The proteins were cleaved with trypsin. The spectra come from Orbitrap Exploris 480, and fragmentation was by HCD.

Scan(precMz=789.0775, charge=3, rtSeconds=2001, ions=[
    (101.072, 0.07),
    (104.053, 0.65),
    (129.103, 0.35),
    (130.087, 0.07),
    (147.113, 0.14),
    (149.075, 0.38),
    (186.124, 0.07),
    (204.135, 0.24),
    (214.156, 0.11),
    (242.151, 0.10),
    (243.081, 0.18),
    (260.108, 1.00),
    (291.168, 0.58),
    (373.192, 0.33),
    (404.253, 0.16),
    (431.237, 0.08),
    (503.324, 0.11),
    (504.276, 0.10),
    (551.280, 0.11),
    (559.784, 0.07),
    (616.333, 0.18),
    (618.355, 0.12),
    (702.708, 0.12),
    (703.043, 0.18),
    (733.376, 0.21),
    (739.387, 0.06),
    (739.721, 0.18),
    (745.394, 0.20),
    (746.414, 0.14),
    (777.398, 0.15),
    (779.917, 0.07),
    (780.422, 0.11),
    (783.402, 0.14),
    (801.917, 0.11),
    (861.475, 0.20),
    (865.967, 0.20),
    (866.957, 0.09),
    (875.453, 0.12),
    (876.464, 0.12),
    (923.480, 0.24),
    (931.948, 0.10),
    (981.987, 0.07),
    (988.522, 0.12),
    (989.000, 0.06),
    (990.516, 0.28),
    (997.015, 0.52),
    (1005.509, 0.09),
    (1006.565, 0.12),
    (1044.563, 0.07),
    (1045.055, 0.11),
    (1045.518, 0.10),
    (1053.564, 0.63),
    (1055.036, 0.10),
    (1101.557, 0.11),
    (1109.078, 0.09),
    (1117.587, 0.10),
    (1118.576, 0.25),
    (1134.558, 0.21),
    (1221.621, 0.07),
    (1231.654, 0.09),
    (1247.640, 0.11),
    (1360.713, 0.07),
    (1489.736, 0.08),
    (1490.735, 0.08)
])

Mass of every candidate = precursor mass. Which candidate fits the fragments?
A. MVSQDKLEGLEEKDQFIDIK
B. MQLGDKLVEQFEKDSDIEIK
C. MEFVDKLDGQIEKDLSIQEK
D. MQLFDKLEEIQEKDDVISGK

MQLFDKLEEIQEKDDVISGK (D).

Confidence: 99%
Assigned peaks: Q immonium (101.07), M immonium (104.05), y1-H2O (129.10), y1-NH3 (130.09), y1 (147.11), y2-H2O (186.12), y2 (204.14), QL-CO internal (214.16), QL internal (242.15), b2-NH3 (243.08), b2 (260.11), y3 (291.17), b3 (373.19), y4 (404.25), y8++ (431.24), y5 (503.32), y10-NH3++ (551.28), y10++ (559.78), y11++ (616.33), y6 (618.36), y18+++ (702.71), y18+++ isotope (703.04), y7 (733.38), y19+++ (745.39), prec-NH3+++ (783.40), y14++ (801.92), y8 (861.48), y15++ (865.97), b7 (876.46), y16++ (923.48), b15++ (931.95), y9 (990.52), y17++ (997.02), b8 (1005.51), y18-H2O++ (1044.56), y18-NH3++ (1045.06), y18++ (1053.56), y10-NH3 (1101.56), y19-NH3++ (1109.08), y19++ (1117.59), y10 (1118.58), b9 (1134.56), y11 (1231.65), b10 (1247.64), y12 (1360.71), y13 (1489.74), y13 isotope (1490.74)